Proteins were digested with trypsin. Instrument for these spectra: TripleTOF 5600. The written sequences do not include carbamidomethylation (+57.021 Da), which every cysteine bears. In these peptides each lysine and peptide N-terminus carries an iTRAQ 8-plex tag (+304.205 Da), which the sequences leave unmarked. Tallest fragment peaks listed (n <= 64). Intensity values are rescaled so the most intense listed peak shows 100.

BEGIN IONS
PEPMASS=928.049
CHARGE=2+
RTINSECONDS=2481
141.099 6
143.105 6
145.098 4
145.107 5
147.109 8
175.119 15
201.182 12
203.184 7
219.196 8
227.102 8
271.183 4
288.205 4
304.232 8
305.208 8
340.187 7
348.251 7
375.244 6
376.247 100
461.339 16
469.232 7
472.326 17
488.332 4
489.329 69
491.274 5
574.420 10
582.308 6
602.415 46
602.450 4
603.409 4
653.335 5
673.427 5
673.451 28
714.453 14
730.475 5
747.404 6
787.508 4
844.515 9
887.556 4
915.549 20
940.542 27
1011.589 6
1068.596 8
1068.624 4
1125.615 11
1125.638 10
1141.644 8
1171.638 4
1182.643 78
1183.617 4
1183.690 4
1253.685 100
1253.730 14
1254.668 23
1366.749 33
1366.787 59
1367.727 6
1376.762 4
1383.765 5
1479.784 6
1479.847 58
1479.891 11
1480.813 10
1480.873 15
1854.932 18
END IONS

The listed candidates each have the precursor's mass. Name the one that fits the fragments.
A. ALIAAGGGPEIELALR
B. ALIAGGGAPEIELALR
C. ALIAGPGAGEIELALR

Option: B; peptide: ALIAGGGAPEIELALR. Tally of matched b and y ions: 16 for A, 22 for B and 16 for C.

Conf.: confident, 99%
Fragment annotation:
y(1) 175.119
internal-PE 227.102
y(2) 288.205
internal-PEI 340.187
a(1) 348.251
b(1) 376.247
a(2) 461.339
y(4) 472.326
b(2) 489.329
a(3) 574.420
internal-PEIEL 582.308
b(3) 602.415
b(4) 673.451
y(6) 714.453
b(5) 730.475
b(6) 787.508
b(7) 844.515
a(8) 887.556
b(8) 915.549
y(8) 940.542
y(9) 1011.589
y(10) 1068.596
y(11) 1125.615
b(10) 1141.644
y(12) 1182.643
y(13) 1253.685
y(14) 1366.787
b(12) 1383.765
y(15) 1479.847